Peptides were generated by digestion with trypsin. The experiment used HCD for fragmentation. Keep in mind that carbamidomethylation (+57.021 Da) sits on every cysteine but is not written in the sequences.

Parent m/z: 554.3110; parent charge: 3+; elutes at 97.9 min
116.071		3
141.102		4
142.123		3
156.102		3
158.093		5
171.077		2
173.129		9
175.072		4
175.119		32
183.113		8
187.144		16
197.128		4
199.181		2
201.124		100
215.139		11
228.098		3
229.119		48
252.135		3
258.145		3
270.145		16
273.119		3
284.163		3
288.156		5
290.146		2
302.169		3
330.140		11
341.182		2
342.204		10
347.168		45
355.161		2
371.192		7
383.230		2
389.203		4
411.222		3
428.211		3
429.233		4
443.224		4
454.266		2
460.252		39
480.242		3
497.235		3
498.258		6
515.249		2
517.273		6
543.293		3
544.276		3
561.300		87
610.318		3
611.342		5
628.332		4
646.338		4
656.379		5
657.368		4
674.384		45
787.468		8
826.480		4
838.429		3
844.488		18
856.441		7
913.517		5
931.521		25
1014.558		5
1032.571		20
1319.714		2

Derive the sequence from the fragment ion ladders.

Neutral mass 1659.911 Da (precursor m/z 554.3110, 3+).

Starting from water plus a proton (19.018), the y series reads from the C-terminus:
y1 175.119: +156.101 = R
y2 290.146: +115.027 = D
y3 347.168: +57.022 = G
y4 460.252: +113.084 = L/I
y5 561.300: +101.048 = T
y6 674.384: +113.084 = L/I
y7 787.468: +113.084 = L/I
y8 844.488: +57.020 = G
y9 931.521: +87.033 = S
y10 1032.571: +101.050 = T
y 1319.714: +287.143 = maybe M + R, or T + W; order not shown
How far from the last y ion to MH+? 341.20 = unidentified residues

Reading the b ions from the N-terminus, with a proton (1.007) as the start:
b2 229.119: +228.112 = maybe D + L/I, or E + V, or M + P; order not shown
b3 342.204: +113.085 = L/I
b4 429.233: +87.029 = S

b 429.233 plus y 1032.571 differs from the neutral mass plus two protons by 200.12 = maybe L/I + S, or T + V; order not shown

What the steps support is {228.112}LS{200.12}TSGLLTLGDR; they leave the rest open. I and L are not distinguished.

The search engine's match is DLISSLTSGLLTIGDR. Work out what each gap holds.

Gap 228.112 -> DL (228.111)
Gap 200.12 -> SL (200.116)
The whole peptide comes to 1659.904 Da, against 1659.911 measured.

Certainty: 0.99
Annotation:
158.093 y1-NH3
175.072 int SS
175.119 y1
187.144 int LT-CO
197.128 int LT-H2O
201.124 a2
215.139 int LT
229.119 b2
258.145 int SGL
270.145 int ISS-H2O
273.119 y2-NH3
284.163 int SLT-H2O
288.156 int ISS
290.146 y2
302.169 int SLT
330.140 y3-NH3
342.204 b3
347.168 y3
389.203 int SSLT
411.222 b4-H2O
429.233 b4
443.224 y4-NH3
460.252 y4
498.258 b5-H2O
543.293 y5-H2O
544.276 y5-NH3
561.300 y5
611.342 b6-H2O
656.379 y6-H2O
674.384 y6
787.468 y7
826.480 y8-H2O
844.488 y8
856.441 b9-H2O
913.517 y9-H2O
931.521 y9
1014.558 y10-H2O
1032.571 y10
1319.714 y13